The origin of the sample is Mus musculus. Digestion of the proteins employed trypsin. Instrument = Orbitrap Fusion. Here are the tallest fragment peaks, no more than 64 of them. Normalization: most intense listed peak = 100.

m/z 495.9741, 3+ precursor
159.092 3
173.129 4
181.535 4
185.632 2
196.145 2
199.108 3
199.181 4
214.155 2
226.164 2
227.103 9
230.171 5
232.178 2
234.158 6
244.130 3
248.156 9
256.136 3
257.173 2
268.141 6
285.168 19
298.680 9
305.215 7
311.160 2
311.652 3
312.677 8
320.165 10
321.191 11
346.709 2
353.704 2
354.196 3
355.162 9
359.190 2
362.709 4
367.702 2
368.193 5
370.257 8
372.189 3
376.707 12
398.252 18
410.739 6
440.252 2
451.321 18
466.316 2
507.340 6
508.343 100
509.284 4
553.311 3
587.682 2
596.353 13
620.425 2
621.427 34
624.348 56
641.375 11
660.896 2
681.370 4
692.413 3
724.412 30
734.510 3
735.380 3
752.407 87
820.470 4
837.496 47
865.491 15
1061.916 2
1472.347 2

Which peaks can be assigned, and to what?
internal-PE-28 199.108, y1^2 226.164, internal-PE 227.103, b5^2 248.156, a3 257.173, b3-17 268.141, b3 285.168, cleaved tag 305.215, b6^2 312.677, internal-PEQ 355.162, b7-18^2 367.702, b7-17^2 368.193, a4 370.257, b7^2 376.707, b4 398.252, y1 451.321, y2 508.343, a6 596.353, y3 621.427, b6 624.348, a7 724.412, y4 734.510, b7-17 735.380, b7 752.407, a8 837.496, b8 865.491

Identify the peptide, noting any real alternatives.
AGRIPEQILGK(+304.21)
Estimated probability: 0.99

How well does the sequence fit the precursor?
Compared with the calculated m/z (495.9739), the error amounts to +0.3 ppm.

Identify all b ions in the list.
b3, b4, b5, b6, b7 and b8.

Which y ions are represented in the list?
y1, y2, y3 and y4.

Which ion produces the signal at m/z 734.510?
At m/z 734.510 the ion is y4, which denotes the last 4 residues (ILGK), charge 1+.